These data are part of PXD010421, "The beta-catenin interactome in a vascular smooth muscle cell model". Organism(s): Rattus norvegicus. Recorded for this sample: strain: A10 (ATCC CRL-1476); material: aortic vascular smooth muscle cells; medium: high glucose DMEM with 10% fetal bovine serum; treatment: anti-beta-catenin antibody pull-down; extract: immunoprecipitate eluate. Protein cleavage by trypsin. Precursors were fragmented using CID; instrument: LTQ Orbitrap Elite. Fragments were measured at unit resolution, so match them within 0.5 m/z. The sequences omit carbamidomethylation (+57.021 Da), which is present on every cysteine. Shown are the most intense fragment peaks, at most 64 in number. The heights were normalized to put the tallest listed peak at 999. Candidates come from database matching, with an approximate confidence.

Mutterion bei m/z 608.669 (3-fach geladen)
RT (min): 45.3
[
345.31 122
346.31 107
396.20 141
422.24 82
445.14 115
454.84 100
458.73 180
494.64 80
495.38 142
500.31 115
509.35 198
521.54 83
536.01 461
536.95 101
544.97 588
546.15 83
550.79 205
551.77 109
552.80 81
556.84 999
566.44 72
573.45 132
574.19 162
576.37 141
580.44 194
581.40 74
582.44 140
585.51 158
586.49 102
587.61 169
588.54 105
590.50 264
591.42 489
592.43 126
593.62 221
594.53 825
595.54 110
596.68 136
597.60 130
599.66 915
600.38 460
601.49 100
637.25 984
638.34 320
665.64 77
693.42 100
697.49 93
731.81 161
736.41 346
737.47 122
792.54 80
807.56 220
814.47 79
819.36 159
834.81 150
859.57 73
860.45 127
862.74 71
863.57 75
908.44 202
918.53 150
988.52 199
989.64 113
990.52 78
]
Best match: VGPIKPAGPVTAVPYDDK
Confidence in the match: confident, 99%
Modified residues: none
Elemental formula: C84H134N20O25
Backbone bonds with an ion: 6 of 17
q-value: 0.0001
Order not fixed by the main ion series: V1-G2, P3-K5, P6-V10, P14-K18
Explained peaks: b10 2+ at 458.73 | b5 at 495.38 | b11 2+ at 509.35 | b12-H2O 2+ at 536.01 | b12 2+ at 544.97 | y16 3+ at 556.84 | b13 2+ at 594.53 | y5 at 637.25 | y5 iso1 at 638.34 | y13 2+ at 665.64 | y6 at 736.41 | y6 iso1 at 737.47 | y7 at 807.56 | y16 2+ at 834.81 | y8 at 908.44